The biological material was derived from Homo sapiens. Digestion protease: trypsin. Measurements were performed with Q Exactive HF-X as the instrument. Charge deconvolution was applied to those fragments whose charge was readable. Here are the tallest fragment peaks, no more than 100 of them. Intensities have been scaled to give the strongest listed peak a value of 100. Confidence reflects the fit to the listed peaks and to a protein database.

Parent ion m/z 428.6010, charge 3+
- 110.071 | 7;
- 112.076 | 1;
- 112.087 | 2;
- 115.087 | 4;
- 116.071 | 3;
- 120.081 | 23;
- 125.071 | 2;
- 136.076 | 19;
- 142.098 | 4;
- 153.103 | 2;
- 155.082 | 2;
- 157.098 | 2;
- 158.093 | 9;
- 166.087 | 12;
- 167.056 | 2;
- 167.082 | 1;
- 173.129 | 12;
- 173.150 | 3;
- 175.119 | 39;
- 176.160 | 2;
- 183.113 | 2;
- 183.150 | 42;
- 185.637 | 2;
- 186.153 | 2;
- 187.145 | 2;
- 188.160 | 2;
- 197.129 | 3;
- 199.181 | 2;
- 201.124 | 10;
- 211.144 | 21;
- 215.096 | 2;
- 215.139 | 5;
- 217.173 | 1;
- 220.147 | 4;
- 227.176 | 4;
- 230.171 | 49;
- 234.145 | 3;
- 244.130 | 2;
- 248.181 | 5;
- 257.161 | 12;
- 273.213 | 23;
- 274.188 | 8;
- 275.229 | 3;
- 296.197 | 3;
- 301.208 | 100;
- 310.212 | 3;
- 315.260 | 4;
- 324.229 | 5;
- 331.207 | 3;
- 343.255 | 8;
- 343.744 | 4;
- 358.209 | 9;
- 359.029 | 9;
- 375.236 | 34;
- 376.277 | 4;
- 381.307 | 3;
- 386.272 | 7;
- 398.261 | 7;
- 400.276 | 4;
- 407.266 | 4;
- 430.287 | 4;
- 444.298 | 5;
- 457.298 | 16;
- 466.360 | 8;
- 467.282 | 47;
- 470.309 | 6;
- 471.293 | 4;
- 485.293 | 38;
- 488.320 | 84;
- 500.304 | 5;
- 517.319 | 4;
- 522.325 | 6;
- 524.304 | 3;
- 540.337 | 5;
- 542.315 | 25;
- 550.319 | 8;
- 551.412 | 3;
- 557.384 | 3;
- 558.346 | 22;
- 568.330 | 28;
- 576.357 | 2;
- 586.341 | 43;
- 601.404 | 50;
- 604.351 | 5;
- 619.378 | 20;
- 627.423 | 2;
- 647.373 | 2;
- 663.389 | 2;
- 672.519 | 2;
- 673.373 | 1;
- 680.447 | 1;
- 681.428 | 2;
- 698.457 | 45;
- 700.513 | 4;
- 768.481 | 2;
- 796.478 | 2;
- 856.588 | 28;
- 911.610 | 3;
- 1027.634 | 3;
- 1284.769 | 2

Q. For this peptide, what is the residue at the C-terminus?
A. Arginine, R.

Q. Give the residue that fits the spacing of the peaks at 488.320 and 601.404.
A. Difference 113.084, in line with leucine or isoleucine (L/I) (residue mass 113.084).

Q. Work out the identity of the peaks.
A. 175.119 -> y1 +R; 274.188 -> y2 +V; 375.236 -> y3 +T; 488.320 -> y4 +L; 601.404 -> y5 +L; 698.457 -> y6 +P; 301.208 -> b1 +[TMT6plex]-A; 398.261 -> b2 +P; 485.293 -> b3 +S; 586.341 -> b4 +T; 796.478 -> b6 +PL; 158.093 -> y1-17; 257.161 -> y2-17; 358.209 -> y3-17; 470.309 -> y4-18; 471.293 -> y4-17; 680.447 -> y6-18; 681.428 -> y6-17; 467.282 -> b3-18; 568.330 -> b4-18; 273.213 -> a1; 457.298 -> a3; 558.346 -> a4; 768.481 -> a6; 173.129 -> internal TV-28; 183.113 -> internal TV-18; 183.150 -> internal PL-28; 187.145 -> internal LT-28; 197.129 -> internal LT-18; 199.181 -> internal LL-28; 201.124 -> internal TV; 211.144 -> internal PL; 215.139 -> internal LT; 227.176 -> internal LL; 324.229 -> internal PLL; 112.087 -> Imm-R-17; 230.171 -> tag ion

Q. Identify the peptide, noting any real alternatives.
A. [TMT6plex]-APSTPLLTVR, very strong

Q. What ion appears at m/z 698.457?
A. The identity of the m/z 698.457 peak is y6: the last 6 residues (PLLTVR), charge 1+.

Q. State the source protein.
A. Eukaryotic translation initiation factor 2A (EIF2A, Q9BY44), residues 2 to 11.